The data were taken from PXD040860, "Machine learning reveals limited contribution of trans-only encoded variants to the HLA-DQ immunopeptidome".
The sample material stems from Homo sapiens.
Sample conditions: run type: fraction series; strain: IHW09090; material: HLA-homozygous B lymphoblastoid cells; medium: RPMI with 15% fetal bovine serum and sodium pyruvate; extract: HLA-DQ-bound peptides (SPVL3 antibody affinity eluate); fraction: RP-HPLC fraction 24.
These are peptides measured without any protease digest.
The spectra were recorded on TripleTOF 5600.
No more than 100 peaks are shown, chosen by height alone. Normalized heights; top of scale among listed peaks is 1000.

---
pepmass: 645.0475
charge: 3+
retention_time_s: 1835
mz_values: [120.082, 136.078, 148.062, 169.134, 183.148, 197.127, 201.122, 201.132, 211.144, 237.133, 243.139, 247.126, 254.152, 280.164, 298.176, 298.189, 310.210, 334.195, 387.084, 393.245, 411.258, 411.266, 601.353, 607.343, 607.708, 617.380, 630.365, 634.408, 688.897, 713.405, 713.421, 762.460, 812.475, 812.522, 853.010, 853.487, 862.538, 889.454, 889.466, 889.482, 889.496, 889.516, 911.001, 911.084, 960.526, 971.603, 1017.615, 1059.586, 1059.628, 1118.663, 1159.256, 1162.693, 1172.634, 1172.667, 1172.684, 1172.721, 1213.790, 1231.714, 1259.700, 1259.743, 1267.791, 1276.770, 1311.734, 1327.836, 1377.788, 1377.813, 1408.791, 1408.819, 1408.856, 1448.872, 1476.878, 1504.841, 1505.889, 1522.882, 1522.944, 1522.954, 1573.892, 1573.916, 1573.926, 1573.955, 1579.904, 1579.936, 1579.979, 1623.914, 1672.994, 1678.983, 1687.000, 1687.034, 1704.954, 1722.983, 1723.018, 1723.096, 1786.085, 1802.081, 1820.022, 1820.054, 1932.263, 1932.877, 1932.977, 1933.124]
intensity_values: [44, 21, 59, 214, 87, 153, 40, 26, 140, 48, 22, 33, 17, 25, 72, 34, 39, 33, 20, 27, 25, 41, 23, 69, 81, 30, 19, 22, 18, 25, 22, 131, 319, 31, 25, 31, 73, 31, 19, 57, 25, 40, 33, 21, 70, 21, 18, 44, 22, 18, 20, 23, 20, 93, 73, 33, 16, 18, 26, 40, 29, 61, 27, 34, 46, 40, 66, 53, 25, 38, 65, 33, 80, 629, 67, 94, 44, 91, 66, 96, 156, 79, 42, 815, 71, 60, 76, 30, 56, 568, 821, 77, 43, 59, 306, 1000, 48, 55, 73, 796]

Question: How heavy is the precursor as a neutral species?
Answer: 1932.121 Da, calculated as (m/z − 1.00728) × 3.

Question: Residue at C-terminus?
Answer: Glutamate, i.e. E.

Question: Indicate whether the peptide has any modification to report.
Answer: None.

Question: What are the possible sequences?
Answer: LPVTPPRLVAPRFLEVE
Confidence in the match: 99%

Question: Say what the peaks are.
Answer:
imm(F)	120.082
y1	148.062
int. PV-CO	169.134
a2	183.148
int. PV	197.127
int. VT	201.122
b2	211.144
y2	247.126
int. PVT-H2O	280.164
int. PVT	298.176
b3	310.210
b4-H2O	393.245
b4	411.258
int. PPRLVA	634.408
y12++	713.421
y14++	812.475
y15-H2O++	853.010
y15-NH3++	853.487
y7	889.482
y8	960.526
y9	1059.586
y10	1172.667
y11-NH3	1311.734
y12-NH3	1408.791
y13-H2O	1504.841
y13	1522.882
y14	1623.914
b15	1687.000
y15-H2O	1704.954
y15	1722.983
b16	1786.085
y16	1820.054
precursor	1933.124

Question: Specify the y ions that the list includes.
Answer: y1, y2, y7, y8, y9, y10, y12, y13, y14, y15 and y16.